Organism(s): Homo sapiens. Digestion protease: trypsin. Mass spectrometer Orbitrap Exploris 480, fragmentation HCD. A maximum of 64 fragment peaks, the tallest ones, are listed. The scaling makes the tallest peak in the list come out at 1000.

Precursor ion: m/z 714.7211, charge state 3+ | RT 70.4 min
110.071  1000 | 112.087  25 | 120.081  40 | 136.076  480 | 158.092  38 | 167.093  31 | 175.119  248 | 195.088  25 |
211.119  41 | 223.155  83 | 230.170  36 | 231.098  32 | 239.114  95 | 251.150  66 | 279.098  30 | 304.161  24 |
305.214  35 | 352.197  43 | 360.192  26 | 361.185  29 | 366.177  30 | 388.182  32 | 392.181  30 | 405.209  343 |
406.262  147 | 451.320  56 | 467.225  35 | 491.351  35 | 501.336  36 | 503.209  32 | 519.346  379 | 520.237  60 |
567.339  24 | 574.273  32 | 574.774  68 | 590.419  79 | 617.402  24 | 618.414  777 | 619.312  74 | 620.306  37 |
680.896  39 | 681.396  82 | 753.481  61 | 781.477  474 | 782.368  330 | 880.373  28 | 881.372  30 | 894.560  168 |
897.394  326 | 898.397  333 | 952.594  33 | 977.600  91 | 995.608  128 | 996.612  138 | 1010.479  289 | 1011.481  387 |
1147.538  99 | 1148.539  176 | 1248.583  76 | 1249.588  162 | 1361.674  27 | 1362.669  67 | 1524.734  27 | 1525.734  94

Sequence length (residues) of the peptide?
15 residues.

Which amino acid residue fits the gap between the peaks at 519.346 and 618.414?
Spacing 99.068 -> valine (V), residue mass 99.068.

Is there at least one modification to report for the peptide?
Yes, modified as follows: a TMTpro tag on the N-terminus.

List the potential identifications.
[TMTpro]-TLVYLTHLDYVDTER
ID confidence: 99%

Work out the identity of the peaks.
m/z 175.119: y1 +R
m/z 304.161: y2 +E
m/z 405.209: y3 +T
m/z 520.237: y4 +D
m/z 782.368: y6 +YV
m/z 897.394: y7 +D
m/z 1010.479: y8 +L
m/z 1147.538: y9 +H
m/z 574.273: y9^2+
m/z 1248.583: y10 +T
m/z 1361.674: y11 +L
m/z 1524.734: y12 +Y
m/z 406.262: b1 +[TMTpro]-T
m/z 519.346: b2 +L
m/z 618.414: b3 +V
m/z 781.477: b4 +Y
m/z 894.560: b5 +L
m/z 995.608: b6 +T
m/z 680.896: b9^2+ +HLD
m/z 158.092: y1-NH3
m/z 388.182: y3-NH3
m/z 503.209: y4-NH3
m/z 880.373: y7-NH3
m/z 501.336: b2-H2O
m/z 977.600: b6-H2O
m/z 491.351: a2
m/z 590.419: a3
m/z 753.481: a4
m/z 211.119: internal-TH-CO
m/z 223.155: internal-HL-CO
m/z 231.098: internal-TE
m/z 239.114: internal-TH
m/z 251.150: internal-HL
m/z 279.098: internal-DY
m/z 352.197: internal-LTH
m/z 366.177: internal-HLD
m/z 392.181: internal-LDY
m/z 467.225: internal-THLD
m/z 110.071: imm(H)
m/z 112.087: imm(R-NH3)
m/z 136.076: imm(Y)
m/z 305.214: cleaved tag
m/z 881.372: y7-NH3 13C
m/z 898.397: y7 13C
m/z 996.612: b6 13C

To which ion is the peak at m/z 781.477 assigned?
m/z 781.477 is assigned as b4, that is, the first 4 residues (TLVY), charge 1+.

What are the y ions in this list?
y1, y2, y3, y4, y6, y7, y8, y9, y10, y11 and y12.